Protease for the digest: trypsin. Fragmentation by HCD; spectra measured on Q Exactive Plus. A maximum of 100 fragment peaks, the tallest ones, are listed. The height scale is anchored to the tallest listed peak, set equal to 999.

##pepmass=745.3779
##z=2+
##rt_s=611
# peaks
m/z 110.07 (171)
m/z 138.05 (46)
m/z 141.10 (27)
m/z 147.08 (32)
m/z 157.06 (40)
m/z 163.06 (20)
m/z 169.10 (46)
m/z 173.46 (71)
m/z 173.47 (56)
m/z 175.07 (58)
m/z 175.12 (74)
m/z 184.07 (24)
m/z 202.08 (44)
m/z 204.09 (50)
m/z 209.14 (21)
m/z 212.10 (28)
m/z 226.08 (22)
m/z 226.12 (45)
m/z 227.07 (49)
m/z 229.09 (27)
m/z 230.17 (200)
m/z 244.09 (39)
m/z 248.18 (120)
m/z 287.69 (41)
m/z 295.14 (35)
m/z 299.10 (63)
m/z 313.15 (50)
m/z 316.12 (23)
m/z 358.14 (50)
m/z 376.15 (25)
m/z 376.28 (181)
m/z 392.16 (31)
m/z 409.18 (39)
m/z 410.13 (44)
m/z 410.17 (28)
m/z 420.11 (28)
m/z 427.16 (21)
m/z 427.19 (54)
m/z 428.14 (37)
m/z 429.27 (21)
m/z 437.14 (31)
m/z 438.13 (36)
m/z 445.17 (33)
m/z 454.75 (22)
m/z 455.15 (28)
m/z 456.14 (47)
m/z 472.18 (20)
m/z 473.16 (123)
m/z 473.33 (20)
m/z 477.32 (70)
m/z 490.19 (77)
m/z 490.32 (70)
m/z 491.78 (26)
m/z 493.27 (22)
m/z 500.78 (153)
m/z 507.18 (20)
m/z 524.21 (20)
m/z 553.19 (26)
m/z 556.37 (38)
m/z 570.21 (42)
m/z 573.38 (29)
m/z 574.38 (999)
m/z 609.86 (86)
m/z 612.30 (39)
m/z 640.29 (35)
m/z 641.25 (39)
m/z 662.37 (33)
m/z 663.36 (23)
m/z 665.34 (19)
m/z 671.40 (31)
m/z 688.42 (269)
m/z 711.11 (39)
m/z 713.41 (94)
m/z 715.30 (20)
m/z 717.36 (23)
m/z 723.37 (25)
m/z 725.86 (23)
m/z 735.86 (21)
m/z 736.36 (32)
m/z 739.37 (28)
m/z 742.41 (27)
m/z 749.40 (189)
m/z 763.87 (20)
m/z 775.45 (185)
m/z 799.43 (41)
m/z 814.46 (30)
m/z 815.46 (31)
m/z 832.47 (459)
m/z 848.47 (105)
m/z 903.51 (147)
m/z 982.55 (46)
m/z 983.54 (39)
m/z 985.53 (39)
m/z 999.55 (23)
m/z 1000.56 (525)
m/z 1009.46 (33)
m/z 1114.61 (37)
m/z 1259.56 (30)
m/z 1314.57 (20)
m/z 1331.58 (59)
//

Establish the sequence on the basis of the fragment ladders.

The neutral mass is 1488.741 Da for the 2+ precursor at m/z 745.3779.

Here is the y series, read from the C-terminus and starting from water plus a proton (19.018):
y1 376.28: +357.26 = K(+229.16)
y2 477.32: +101.04 = T
y3 574.38: +97.06 = P
y4 688.42: +114.04 = N
y5 775.45: +87.03 = S
y6 832.47: +57.02 = G
y7 903.51: +71.04 = A
y8 1000.56: +97.05 = P
y9 1114.61: +114.05 = N
Whole peptide (MH+) minus the last y ion: 375.14 = a stretch that the mass alone does not identify

b series, read from the N-terminus, beginning at a proton (1.007):
b2 175.07: +174.06 = a mass that would fit S + S
b4 376.15: +201.08 = perhaps N + S (order unknown)
b5 490.19: +114.04 = N
b ion 715.30: +225.11 = perhaps P + Q (order unknown)

These steps get as far as <174.06><201.08>NPAGSNPTK(+229.16), leaving the gaps open.

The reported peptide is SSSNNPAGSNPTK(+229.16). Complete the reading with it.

SS weighs 174.064, for the gap of 174.06.
SN weighs 201.075, for the gap of 201.08.
Its calculated mass is 1488.737 Da, and the precursor gives 1488.741.

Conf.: firm, 99%
Assignments:
- 376.28: y1
- 477.32: y2
- 574.38: y3
- 688.42: y4
- 775.45: y5
- 832.47: y6
- 903.51: y7
- 1000.56: y8
- 500.78: y8^2
- 1114.61: y9
- 175.07: b2
- 376.15: b4
- 490.19: b5
- 715.30: b8
- 556.37: y3-18
- 671.40: y4-17
- 814.46: y6-18
- 982.55: y8-18
- 983.54: y8-17
- 491.78: y8-18^2
- 157.06: b2-18
- 244.09: b3-18
- 358.14: b4-18
- 472.18: b5-18
- 473.16: b5-17
- 570.21: b6-17
- 641.25: b7-17
- 147.08: a2
- 141.10: int(PA-28)
- 169.10: int(PA)
- 184.07: int(SN-18)
- 202.08: int(SN)
- 212.10: int(NP)
- 226.12: int(PAG)
- 229.09: int(NN)
- 295.14: int(NPT-18)
- 313.15: int(NPT)
- 316.12: int(SNN)
- 427.19: int(PAGSN)
- 230.17: cleaved tag